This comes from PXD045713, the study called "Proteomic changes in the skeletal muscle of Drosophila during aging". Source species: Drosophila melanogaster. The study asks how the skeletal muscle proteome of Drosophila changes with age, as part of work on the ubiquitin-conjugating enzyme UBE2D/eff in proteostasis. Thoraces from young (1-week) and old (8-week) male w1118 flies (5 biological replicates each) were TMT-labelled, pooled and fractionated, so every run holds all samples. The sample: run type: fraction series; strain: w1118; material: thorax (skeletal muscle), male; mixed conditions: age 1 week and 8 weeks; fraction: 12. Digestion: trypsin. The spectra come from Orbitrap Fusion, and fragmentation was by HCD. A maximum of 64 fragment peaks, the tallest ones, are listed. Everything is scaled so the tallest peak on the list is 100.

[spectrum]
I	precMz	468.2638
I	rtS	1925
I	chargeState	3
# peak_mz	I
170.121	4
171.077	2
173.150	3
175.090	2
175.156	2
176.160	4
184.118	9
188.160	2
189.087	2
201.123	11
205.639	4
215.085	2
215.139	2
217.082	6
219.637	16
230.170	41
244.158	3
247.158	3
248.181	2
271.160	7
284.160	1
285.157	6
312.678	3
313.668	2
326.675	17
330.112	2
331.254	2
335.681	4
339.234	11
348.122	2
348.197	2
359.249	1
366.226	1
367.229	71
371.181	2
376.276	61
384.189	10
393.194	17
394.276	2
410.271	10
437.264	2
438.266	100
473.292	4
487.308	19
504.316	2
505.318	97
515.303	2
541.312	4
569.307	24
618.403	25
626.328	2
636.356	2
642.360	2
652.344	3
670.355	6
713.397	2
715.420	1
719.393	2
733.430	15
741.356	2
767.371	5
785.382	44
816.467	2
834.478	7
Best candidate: (+229.16)-HAMTDIEK(+229.16)
Posterior probability: 0.99
Mods: a TMT 6/10/11-plex tag on the N-terminus and a TMT 6/10/11-plex tag on K8
Formula: C55[13C]8H105N13[15N]2O18S
Calculated mass: 1401.7692 Da
Precursor mass error: +0.3 ppm
Protein: Cytokine-like nuclear factor N-PAC (Ndf, Q8T079)
Residues: 97-104
Taxon: Drosophila melanogaster
Fragment annotation:
b1^2 184.118
TD-28 internal 189.087
TD internal 217.082
b2^2 219.637
cleaved tag 230.170
y2-18^2 244.158
b3^2 285.157
b4-18^2 326.675
MTD-18 internal 330.112
b4^2 335.681
a1 339.234
MTD internal 348.122
y1-17 359.249
b1 367.229
y1 376.276
b5-18^2 384.189
b5^2 393.194
a2 410.271
b2 438.266
y2-18 487.308
y2 505.318
a3 541.312
b3 569.307
y3 618.403
a4 642.360
b4-18 652.344
b4 670.355
y4-18 715.420
y4 733.430
b5-18 767.371
b5 785.382
y5-18 816.467
y5 834.478